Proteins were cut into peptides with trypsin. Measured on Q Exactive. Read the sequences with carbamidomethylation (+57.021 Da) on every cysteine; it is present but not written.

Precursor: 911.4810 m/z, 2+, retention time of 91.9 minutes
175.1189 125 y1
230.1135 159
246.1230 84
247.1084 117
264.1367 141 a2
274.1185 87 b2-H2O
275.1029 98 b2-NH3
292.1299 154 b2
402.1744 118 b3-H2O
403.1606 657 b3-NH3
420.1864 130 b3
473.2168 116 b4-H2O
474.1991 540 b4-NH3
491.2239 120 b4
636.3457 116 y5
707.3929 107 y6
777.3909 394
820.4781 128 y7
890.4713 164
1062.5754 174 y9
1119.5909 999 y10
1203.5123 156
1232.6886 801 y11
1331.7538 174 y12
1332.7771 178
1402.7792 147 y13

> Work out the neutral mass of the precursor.
Taking the proton mass 1.00728 off the m/z and then multiplying by 2 gives 1820.947 Da.

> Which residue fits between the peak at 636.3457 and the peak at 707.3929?
For a gap of 71.0472, the match is alanine (A), with residue mass 71.0371.

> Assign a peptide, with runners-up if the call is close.
QYQAVLGNQLAQYGLR
P(correct): 0.99

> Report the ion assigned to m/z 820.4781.
Peak m/z 820.4781 -> y7: the last 7 residues (LAQYGLR), charge 1+.